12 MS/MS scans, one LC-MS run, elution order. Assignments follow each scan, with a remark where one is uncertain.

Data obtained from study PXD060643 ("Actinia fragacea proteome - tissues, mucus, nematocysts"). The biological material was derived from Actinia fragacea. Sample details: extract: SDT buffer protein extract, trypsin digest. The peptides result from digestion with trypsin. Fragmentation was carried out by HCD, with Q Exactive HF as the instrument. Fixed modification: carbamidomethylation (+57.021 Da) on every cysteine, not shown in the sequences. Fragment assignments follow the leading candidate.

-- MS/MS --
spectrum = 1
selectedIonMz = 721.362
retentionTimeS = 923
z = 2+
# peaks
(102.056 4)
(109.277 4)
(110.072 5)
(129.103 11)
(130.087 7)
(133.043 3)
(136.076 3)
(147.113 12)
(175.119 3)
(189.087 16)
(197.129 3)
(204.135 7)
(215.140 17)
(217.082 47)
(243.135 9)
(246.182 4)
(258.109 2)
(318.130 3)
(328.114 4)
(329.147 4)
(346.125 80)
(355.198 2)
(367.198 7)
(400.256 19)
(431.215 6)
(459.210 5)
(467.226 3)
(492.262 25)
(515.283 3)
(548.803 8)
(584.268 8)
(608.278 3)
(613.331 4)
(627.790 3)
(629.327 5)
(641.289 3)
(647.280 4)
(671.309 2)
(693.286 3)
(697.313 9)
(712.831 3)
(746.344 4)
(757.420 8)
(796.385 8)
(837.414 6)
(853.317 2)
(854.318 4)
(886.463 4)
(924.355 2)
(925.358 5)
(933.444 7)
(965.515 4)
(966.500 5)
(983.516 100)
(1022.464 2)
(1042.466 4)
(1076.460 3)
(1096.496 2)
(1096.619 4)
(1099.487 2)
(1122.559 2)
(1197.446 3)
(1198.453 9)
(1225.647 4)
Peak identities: -
Peptide: unassigned

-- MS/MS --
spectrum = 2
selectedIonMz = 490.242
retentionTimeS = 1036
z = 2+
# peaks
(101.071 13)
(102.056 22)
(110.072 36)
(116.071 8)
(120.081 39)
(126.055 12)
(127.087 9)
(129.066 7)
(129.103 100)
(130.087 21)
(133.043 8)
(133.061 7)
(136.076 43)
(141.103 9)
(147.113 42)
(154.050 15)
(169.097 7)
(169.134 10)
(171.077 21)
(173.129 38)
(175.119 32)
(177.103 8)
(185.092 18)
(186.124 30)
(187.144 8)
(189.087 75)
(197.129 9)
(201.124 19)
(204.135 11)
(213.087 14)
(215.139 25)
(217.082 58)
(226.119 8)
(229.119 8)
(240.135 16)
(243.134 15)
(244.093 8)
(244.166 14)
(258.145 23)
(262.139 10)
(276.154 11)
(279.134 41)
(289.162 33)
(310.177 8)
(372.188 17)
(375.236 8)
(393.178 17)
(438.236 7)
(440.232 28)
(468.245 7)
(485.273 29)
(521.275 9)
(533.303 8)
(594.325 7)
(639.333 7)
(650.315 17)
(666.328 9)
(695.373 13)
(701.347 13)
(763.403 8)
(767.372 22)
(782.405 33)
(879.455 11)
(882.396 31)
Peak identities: 279.134 -> y2 | 393.178 -> y3 | 521.275 -> y4 | 650.315 -> y5 | 763.403 -> y6 | 217.082 -> b2 | 701.347 -> b6 | 189.087 -> a2 | 372.188 -> internal EKN | 485.273 -> internal IEKN | 102.056 -> immonium E | 136.076 -> immonium Y
Peptide: SEIEKNPY - secure
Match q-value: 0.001

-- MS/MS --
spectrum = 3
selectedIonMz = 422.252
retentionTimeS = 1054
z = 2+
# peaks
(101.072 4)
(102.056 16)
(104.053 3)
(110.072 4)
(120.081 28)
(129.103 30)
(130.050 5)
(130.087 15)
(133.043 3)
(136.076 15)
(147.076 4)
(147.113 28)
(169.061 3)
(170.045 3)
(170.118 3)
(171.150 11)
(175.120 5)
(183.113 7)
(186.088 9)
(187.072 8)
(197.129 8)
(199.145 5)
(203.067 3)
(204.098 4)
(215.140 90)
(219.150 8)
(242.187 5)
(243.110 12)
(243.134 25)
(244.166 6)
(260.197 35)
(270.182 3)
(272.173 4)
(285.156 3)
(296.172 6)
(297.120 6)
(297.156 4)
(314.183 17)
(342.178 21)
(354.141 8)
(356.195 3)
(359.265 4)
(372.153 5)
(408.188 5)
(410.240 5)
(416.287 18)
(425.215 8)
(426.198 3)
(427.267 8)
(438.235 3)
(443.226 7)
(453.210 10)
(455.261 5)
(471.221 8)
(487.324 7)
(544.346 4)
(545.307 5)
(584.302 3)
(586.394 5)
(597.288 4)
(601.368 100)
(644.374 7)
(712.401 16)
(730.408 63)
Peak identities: 147.113 -> y1 | 260.197 -> y2 | 359.265 -> y3 | 416.287 -> y4 | 544.346 -> y5 | 601.368 -> y6 | 730.408 -> y7 | 243.134 -> b2 | 584.302 -> b6 | 129.103 -> y1-H2O | 130.087 -> y1-NH3 | 242.187 -> y2-H2O | 712.401 -> y7-H2O | 215.140 -> a2 | 169.061 -> internal EG-H2O | 186.088 -> internal GQ | 187.072 -> internal EG | 243.110 -> internal GQG | 270.182 -> internal GVI | 285.156 -> internal QGV | 342.178 -> internal GQGV | 372.153 -> internal EGQG | 101.072 -> immonium Q | 102.056 -> immonium E
Peptide: LEGQGVIK - secure
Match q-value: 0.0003

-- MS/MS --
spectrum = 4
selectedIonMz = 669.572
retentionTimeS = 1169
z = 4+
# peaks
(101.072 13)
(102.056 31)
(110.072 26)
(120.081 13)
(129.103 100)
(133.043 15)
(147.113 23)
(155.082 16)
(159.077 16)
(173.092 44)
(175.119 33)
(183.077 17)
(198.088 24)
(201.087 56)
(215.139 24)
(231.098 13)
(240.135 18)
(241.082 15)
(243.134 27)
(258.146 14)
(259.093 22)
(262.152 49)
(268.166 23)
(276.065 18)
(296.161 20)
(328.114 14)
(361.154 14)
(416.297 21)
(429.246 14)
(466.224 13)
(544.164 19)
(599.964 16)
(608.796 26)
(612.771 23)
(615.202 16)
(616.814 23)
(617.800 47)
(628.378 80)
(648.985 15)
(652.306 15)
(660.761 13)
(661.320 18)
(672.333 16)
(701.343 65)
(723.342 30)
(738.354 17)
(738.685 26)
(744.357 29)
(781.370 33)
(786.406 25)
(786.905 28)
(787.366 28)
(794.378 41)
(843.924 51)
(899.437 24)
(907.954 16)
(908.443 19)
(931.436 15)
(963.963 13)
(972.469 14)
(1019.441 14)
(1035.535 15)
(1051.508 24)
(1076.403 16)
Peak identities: 175.119 -> y1 | 416.297 -> y3 | 628.378 -> y5 | 786.406 -> y13 2+ | 843.924 -> y14 2+ | 907.954 -> y15 2+ | 972.469 -> y16 2+ | 672.333 -> y17 3+ | 1051.508 -> y18 2+ | 701.343 -> y18 3+ | 744.357 -> y19 3+ | 787.366 -> y20 3+ | 201.087 -> b2 | 899.437 -> y15-NH3 2+ | 963.963 -> y16-NH3 2+ | 183.077 -> b2-H2O | 296.161 -> b3-H2O | 102.056 -> a1 | 173.092 -> a2 | 101.072 -> immonium Q | 786.905 -> y13 2+ iso1
Peptide: EAIEESAEQN(deam)GQKEDEEKPDLKR at M+2 - probable

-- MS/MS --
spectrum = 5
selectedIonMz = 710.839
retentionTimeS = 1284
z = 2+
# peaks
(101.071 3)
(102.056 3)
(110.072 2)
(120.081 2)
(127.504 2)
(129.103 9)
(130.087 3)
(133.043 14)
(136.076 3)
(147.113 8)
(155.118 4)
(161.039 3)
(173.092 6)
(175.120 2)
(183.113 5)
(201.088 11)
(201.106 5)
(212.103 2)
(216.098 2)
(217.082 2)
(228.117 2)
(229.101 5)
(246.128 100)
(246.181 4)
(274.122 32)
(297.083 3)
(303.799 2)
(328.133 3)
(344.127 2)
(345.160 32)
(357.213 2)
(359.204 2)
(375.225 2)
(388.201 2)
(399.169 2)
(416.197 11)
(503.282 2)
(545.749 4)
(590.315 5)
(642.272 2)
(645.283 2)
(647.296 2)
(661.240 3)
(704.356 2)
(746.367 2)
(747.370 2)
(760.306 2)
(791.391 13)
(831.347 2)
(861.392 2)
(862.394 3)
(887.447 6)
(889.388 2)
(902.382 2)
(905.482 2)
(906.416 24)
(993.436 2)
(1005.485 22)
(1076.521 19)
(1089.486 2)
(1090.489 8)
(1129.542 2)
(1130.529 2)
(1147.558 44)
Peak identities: 147.113 -> y1 | 246.181 -> y2 | 375.225 -> y3 | 503.282 -> y4 | 590.315 -> y5 | 704.356 -> y6 | 791.391 -> y7 | 906.416 -> y8 | 1005.485 -> y9 | 1076.521 -> y10 | 1147.558 -> y11 | 274.122 -> b2 | 345.160 -> b3 | 416.197 -> b4 | 129.103 -> y1-H2O | 130.087 -> y1-NH3 | 357.213 -> y3-H2O | 889.388 -> y8-NH3 | 1129.542 -> y11-H2O | 1130.529 -> y11-NH3 | 133.043 -> a1 | 246.128 -> a2 | 388.201 -> a4 | 216.098 -> internal SQ | 101.071 -> immonium Q | 102.056 -> immonium E
Peptide: CIAAVDSNSQEVK - secure
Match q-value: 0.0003

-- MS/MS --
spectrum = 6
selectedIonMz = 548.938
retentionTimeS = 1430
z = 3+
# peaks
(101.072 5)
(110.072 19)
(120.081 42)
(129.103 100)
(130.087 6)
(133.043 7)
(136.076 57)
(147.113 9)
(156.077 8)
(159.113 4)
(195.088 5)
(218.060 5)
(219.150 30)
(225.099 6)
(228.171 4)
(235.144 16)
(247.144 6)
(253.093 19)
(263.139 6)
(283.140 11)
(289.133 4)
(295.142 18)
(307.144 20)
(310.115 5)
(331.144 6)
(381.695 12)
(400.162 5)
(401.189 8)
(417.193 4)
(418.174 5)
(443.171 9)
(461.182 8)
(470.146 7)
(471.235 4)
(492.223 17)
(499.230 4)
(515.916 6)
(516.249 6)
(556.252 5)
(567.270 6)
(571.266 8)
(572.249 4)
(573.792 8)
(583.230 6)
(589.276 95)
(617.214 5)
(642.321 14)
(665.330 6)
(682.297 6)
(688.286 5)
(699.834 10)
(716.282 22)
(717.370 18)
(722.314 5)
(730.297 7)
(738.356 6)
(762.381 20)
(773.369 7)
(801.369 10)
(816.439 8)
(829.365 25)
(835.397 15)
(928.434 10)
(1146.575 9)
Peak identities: 147.113 -> y1 | 307.144 -> y2 | 492.223 -> y4 | 589.276 -> y5 | 295.142 -> y5 2+ | 717.370 -> y6 | 816.439 -> y7 | 1146.575 -> y10 | 573.792 -> y10 2+ | 642.321 -> y11 2+ | 699.834 -> y12 2+ | 773.369 -> y13 2+ | 515.916 -> y13 3+ | 247.144 -> b2 | 499.230 -> b4 | 556.252 -> b5 | 716.282 -> b6 | 829.365 -> b7 | 928.434 -> b8 | 129.103 -> y1-H2O | 130.087 -> y1-NH3 | 289.133 -> y2-H2O | 417.193 -> y3-H2O | 418.174 -> y3-NH3 | 572.249 -> y5-NH3 | 219.150 -> a2 | 471.235 -> a4 | 688.286 -> a6 | 801.369 -> a7 | 195.088 -> internal HG | 218.060 -> internal GC | 225.099 -> internal DH-CO | 228.171 -> internal VK | 253.093 -> internal DH | 283.140 -> internal PGQ | 310.115 -> internal DHG | 331.144 -> internal GCI | 400.162 -> internal FDH | 443.171 -> internal PGQC | 470.146 -> internal DHGC | 101.072 -> immonium Q | 110.072 -> immonium H | 120.081 -> immonium F | 133.043 -> immonium C(cam) | 516.249 -> y13 3+ iso1
Peptide: VFDHGCIVKPGQCK - secure
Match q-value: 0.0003

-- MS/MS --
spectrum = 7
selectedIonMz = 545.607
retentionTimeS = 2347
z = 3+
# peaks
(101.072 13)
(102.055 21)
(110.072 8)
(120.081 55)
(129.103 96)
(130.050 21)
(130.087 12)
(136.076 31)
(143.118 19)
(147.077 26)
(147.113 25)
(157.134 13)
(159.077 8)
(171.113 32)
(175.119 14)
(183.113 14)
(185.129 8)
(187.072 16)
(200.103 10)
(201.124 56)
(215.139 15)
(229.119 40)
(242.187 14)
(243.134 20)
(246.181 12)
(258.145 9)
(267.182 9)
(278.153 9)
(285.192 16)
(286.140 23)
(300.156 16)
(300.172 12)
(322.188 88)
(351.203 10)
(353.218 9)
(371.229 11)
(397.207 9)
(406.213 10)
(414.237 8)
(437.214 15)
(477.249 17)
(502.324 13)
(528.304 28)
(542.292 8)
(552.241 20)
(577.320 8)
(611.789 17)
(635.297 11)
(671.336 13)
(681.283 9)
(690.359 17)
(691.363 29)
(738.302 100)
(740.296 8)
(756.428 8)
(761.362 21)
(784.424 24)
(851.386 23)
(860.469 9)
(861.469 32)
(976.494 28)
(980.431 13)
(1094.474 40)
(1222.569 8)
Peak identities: 175.119 -> y1 | 322.188 -> y2 | 437.214 -> y3 | 552.241 -> y4 | 681.283 -> y5 | 738.302 -> y6 | 851.386 -> y7 | 980.431 -> y8 | 1094.474 -> y9 | 1222.569 -> y10 | 611.789 -> y10 2+ | 761.362 -> y13 2+ | 171.113 -> b2 | 300.156 -> b3 | 784.424 -> b7 | 542.292 -> b10 2+ | 143.118 -> a2 | 756.428 -> a7 | 353.218 -> internal EIK-H2O | 371.229 -> internal EIK | 102.055 -> immonium E | 120.081 -> immonium F
Peptide: IGEIKNELGEDDFR - secure
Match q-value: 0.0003

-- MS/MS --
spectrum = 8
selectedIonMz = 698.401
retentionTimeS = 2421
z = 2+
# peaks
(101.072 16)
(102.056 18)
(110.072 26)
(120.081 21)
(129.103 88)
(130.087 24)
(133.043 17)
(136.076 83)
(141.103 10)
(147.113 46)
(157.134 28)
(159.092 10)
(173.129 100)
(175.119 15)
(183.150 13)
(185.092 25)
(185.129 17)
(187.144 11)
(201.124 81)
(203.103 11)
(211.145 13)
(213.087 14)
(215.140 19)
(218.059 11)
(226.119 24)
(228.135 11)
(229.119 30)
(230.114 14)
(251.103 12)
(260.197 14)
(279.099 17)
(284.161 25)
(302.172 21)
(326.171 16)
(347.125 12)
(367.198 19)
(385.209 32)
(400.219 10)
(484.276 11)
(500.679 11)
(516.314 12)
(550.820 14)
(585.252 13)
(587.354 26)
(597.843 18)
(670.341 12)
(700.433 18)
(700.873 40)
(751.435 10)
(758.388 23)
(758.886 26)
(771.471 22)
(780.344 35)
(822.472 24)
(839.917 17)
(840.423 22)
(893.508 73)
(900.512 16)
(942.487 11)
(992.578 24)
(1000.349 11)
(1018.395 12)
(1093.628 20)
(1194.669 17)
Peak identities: 147.113 -> y1 | 260.197 -> y2 | 751.435 -> y6 | 822.472 -> y7 | 893.508 -> y8 | 992.578 -> y9 | 1093.628 -> y10 | 1194.669 -> y11 | 597.843 -> y11 2+ | 201.124 -> b2 | 302.172 -> b3 | 129.103 -> y1-H2O | 130.087 -> y1-NH3 | 284.161 -> b3-H2O | 385.209 -> b4-H2O | 484.276 -> b5-H2O | 173.129 -> a2 | 120.081 -> immonium F
Peptide: SLTTVAADKFTLK at M+1 - secure
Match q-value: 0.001

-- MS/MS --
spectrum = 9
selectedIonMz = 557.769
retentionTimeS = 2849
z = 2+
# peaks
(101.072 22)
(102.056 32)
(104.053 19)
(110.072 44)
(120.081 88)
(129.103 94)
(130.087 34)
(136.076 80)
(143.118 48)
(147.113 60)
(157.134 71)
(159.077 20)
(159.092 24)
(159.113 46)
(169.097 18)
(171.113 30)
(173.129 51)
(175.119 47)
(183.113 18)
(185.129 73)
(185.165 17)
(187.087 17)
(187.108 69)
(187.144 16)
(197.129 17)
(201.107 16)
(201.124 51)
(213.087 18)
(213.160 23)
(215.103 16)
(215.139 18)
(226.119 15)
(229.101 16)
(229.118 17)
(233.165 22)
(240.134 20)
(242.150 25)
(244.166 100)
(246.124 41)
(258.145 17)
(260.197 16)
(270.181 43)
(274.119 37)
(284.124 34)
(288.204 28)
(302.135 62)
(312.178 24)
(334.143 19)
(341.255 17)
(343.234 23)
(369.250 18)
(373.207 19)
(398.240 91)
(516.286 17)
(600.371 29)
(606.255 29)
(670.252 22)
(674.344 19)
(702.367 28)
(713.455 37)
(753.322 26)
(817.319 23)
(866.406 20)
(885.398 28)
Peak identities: 147.113 -> y1 | 670.252 -> y5 | 817.319 -> y6 | 185.129 -> b2 | 129.103 -> y1-H2O | 130.087 -> y1-NH3 | 606.255 -> y5-CH4SO | 753.322 -> y6-CH4SO | 866.406 -> y7-CH4SO | 157.134 -> a2 | 104.053 -> immonium M | 120.081 -> immonium F
Peptide: LALFCDTM(ox)K - favoured

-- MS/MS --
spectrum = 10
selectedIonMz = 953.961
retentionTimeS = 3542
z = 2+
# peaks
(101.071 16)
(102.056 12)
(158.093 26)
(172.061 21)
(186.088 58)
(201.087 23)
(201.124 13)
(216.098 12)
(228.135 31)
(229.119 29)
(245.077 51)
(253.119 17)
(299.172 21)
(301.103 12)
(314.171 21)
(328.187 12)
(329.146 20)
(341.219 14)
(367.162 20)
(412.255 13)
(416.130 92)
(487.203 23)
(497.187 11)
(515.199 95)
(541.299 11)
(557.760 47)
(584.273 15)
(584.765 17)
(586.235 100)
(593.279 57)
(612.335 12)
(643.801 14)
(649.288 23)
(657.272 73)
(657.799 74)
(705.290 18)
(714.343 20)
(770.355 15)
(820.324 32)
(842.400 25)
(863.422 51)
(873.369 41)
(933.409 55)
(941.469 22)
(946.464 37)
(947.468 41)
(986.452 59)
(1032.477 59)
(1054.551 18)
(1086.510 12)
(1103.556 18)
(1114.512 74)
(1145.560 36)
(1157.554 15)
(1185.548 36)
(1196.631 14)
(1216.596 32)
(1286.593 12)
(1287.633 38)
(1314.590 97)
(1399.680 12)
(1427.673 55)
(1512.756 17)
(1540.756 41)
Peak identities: 253.119 -> y2 | 367.162 -> y3 | 216.098 -> b2 | 873.369 -> b7 | 986.452 -> b8 | 1114.512 -> b9 | 557.760 -> b9 2+ | 1185.548 -> b10 | 593.279 -> b10 2+ | 1314.590 -> b11 | 657.799 -> b11 2+ | 1427.673 -> b12 | 714.343 -> b12 2+ | 1540.756 -> b13 | 863.422 -> b15 2+ | 584.273 -> b10-H2O 2+ | 584.765 -> b10-NH3 2+ | 649.288 -> b11-NH3 2+ | 1086.510 -> a9 | 1157.554 -> a10 | 1286.593 -> a11 | 1399.680 -> a12 | 1512.756 -> a13 | 299.172 -> internal LNA | 314.171 -> internal AEL | 329.146 -> internal QAE | 341.219 -> internal LLN | 412.255 -> internal LLNA | 101.071 -> immonium Q | 102.056 -> immonium E
Peptide: SQERENELQAELLNAY - secure
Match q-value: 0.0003

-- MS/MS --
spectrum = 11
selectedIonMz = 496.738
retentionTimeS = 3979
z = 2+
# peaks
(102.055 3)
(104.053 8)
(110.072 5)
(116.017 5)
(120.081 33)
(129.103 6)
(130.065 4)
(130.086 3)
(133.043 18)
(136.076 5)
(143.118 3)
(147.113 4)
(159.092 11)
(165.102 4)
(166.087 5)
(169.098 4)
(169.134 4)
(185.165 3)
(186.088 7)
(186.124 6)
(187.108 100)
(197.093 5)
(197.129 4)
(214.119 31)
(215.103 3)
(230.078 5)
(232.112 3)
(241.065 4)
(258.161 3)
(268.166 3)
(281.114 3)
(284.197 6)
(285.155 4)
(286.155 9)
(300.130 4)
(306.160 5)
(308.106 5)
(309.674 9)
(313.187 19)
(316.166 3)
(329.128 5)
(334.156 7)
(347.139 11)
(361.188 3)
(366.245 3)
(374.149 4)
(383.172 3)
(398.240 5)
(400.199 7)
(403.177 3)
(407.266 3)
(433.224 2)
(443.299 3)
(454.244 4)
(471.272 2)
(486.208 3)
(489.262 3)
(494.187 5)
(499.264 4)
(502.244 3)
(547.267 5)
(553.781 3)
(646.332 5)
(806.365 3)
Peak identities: 187.108 -> y2 | 347.139 -> y3 | 214.119 -> b2 | 313.187 -> b3 | 499.264 -> b4 | 646.332 -> b5 | 806.365 -> b6 | 169.098 -> y2-H2O | 329.128 -> y3-H2O | 197.093 -> b2-NH3 | 186.124 -> a2 | 471.272 -> a4 | 258.161 -> internal VW-CO | 286.155 -> internal VW | 306.160 -> internal WF-CO | 308.106 -> internal FC | 334.156 -> internal WF | 400.199 -> internal NVW | 433.224 -> internal VWF | 494.187 -> internal WFC | 547.267 -> internal NVWF | 120.081 -> immonium F | 133.043 -> immonium C(cam) | 159.092 -> immonium W
Peptide: VNVWFCPA - probable
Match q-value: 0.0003

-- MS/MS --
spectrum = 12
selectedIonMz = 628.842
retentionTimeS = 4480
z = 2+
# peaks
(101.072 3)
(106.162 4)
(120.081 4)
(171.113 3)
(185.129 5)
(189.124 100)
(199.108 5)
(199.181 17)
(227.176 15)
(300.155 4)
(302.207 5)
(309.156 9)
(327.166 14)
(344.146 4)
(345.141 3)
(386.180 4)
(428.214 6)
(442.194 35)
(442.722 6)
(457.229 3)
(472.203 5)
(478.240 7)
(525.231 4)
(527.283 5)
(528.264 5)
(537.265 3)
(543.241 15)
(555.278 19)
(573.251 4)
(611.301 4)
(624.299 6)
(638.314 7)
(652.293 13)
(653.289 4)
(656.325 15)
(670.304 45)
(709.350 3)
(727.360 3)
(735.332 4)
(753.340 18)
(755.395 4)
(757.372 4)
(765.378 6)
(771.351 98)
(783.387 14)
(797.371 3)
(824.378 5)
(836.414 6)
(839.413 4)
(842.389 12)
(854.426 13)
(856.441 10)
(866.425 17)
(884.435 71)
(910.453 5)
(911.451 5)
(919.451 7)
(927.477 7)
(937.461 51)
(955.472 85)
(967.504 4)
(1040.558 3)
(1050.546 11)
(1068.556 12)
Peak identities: 189.124 -> y2 | 302.207 -> y3 | 199.108 -> b2 | 300.155 -> b3 | 428.214 -> b4 | 543.241 -> b5 | 656.325 -> b6 | 771.351 -> b7 | 884.435 -> b8 | 955.472 -> b9 | 1068.556 -> b10 | 1040.558 -> y10-H2O | 525.231 -> b5-H2O | 638.314 -> b6-H2O | 753.340 -> b7-H2O | 866.425 -> b8-H2O | 937.461 -> b9-H2O | 1050.546 -> b10-H2O | 171.113 -> a2 | 856.441 -> a8 | 927.477 -> a9 | 185.129 -> internal IA | 199.181 -> internal LL-CO | 227.176 -> internal LL | 309.156 -> internal PTQ-H2O | 327.166 -> internal PTQ | 344.146 -> internal DLD | 345.141 -> internal TQD | 442.194 -> internal PTQD | 457.229 -> internal DLDI | 472.203 -> internal QDLD | 555.278 -> internal PTQDL | 670.304 -> internal PTQDLD | 101.072 -> immonium Q
Peptide: TPTQDLDIALLG - secure
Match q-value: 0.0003